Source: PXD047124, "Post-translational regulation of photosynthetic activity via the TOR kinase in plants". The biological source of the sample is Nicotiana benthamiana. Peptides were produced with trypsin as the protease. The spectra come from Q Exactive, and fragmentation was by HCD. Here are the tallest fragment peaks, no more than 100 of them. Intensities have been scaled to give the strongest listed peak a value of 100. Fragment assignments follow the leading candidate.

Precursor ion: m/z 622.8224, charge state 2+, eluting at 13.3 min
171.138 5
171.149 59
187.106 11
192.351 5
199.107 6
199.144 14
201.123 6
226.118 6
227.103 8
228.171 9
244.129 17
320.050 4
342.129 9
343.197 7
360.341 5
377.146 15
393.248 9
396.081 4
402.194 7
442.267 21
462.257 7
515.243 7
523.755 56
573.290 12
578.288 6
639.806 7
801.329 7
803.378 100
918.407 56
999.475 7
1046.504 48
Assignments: {"y4": 462.257, "y7 +PED": 803.378, "y7^2": 402.194, "y8 +D": 918.407, "y9 +K": 1046.504, "y9^2": 523.755, "y10^2 +V": 573.290, "b2 +VV": 199.144, "b4 +KD": 442.267, "y2-18": 228.171, "y9-17^2": 515.243, "a2": 171.149, "internal SV": 187.106, "internal PE-28": 199.107, "internal PE": 227.103, "internal KD": 244.129, "internal DPE": 342.129, "internal VKD": 343.197}
Sequences that fit:
* VVKDPEDESVK, 99%
Mods: none | Calculated mass: 1243.6296 Da | Mass error: +0.5 ppm | Measured neutral mass: 1243.630 Da | Order not fixed by the main ion series: P5-D7, E8-K11